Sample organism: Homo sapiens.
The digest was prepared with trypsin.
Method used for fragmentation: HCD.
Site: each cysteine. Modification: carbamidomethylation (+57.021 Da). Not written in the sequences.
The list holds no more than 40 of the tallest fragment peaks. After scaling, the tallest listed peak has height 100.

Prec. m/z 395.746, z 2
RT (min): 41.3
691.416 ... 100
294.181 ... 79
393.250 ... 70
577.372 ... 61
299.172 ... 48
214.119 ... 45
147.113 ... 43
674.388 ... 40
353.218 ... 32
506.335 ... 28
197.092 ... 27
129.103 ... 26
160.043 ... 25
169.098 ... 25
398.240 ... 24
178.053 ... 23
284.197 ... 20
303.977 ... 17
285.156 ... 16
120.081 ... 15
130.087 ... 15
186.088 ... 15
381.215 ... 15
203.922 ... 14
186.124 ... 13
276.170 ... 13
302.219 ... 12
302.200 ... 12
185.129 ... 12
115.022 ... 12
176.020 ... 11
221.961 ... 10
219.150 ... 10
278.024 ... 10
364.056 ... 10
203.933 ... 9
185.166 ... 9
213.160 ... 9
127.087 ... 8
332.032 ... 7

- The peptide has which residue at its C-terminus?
  K (lysine).

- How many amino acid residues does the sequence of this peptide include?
  7 residues.

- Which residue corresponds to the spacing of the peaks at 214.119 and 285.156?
  The gap equals 71.037 and corresponds to alanine (A), which has a residue mass of 71.037.

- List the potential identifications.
  VNAIVFK
Match probability: 99%

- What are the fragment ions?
  - 147.113: y1
- 294.181: y2
- 393.250: y3
- 506.335: y4
- 577.372: y5
- 691.416: y6
- 214.119: b2
- 285.156: b3
- 398.240: b4
- 129.103: y1-H2O
- 130.087: y1-NH3
- 276.170: y2-H2O
- 674.388: y6-NH3
- 197.092: b2-NH3
- 381.215: b4-NH3
- 186.124: a2
- 185.129: int. AI
- 185.166: int. IV-CO
- 186.088: int. NA
- 213.160: int. IV
- 284.197: int. AIV
- 299.172: int. NAI
- 120.081: imm. F

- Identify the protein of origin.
  Ovalbumin (SERPINB14, P01012, Gallus gallus), residues 176 to 182.

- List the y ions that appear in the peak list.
  y1, y2, y3, y4, y5 and y6.

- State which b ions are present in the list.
  b2, b3 and b4.

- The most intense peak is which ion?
  m/z: 691.416 | Ion: y6 | Description: the last 6 residues (NAIVFK), charge 1+